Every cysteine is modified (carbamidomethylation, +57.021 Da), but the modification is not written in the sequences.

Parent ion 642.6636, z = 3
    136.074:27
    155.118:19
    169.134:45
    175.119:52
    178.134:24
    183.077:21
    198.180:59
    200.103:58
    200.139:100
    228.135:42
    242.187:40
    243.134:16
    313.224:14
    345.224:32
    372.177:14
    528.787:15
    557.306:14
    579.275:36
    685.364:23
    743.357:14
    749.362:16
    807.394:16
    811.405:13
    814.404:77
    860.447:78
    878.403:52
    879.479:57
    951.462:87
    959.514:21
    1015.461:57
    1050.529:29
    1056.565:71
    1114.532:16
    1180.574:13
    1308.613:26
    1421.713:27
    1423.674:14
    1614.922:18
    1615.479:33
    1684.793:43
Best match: LKAQLEEVHEQM[Oxidation]EGLR
ID confidence: very high, 99%
Other possibilities: none found
Mods: oxidation on M12 | Elemental formula: C81H136N24O28S | Precursor error: +0.7 ppm | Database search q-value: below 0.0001 | Order not shown by the fragments: L1-K2, L5-E7, Q11-E13, G14-L15
Fragment matches:
y1 +R 175.119
y3 +GL 345.224
y6 +QM[Oxidation]E 749.362
y7 +E 878.403
y8 +H 1015.461
y9 +V 1114.532
y12++ +LEE 743.357
y13++ +Q 807.394
y14 +A 1684.793
b2 +LK 242.187
b3 +A 313.224
y5-CH4SO 557.306
y6-CH4SO 685.364
y7-CH4SO 814.404
y8-CH4SO 951.462
y9-CH4SO 1050.529
y11-CH4SO 1308.613
internal LEE 372.177

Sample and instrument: The sample comes from Schistosoma mansoni. The study maps the proteins of the esophagus and gut of adult Schistosoma mansoni to find vaccine candidates targeted by protective immunity. Dissected esophageal fragments and male heads were compared by shotgun proteomics with the posterior third of the male body, used as a reference proteome for relative quantification. Sample conditions: material: esophageal fragment; time: adult, 45 days after mouse infection. Protein digestion was performed with trypsin.